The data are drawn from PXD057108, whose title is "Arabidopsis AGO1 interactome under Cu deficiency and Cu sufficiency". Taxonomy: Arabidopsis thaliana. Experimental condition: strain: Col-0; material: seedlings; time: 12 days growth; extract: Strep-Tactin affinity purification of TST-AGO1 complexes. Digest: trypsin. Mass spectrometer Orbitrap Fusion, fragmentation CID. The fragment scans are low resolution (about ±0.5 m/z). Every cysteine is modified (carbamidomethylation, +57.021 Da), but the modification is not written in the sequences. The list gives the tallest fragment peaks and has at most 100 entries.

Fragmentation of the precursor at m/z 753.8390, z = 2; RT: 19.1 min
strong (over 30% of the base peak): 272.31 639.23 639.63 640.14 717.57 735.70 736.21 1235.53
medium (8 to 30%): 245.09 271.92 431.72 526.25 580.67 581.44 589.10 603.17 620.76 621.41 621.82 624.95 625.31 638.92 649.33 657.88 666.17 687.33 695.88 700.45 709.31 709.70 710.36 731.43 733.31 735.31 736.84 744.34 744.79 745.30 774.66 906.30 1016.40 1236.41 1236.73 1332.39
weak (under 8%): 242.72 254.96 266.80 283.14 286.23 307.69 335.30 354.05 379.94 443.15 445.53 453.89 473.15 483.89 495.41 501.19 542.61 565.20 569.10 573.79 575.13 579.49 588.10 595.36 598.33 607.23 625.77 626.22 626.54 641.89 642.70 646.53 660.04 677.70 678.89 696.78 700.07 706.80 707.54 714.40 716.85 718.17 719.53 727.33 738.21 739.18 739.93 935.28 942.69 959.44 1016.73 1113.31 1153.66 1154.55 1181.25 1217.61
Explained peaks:
ion	m/z
y2	272.31
y4	501.19
y6	687.33
y9	959.44
y10	1016.40
y11	1153.66
y12^2	620.76
b3	354.05
b7	733.31
b12	1235.53
b13	1332.39
b4-18	473.15
b12-18	1217.61
parent-18^2	744.79
y11 13C	1154.55
b12 13C	1236.41
Best hit: [+42.0106]-SHSHGNASSVNDPR
Match probability: 99%
Modified residues: acetylation on the N-terminus; Elemental formula: C59H91N23O24; Error: +1.8 ppm; Bonds covered: 9 of 13; Protein match: Protein Asterix (At5g07960, Q9SD88); Stretches of unproven order: S1-H2, N6-A7, S9-V10, N11-D12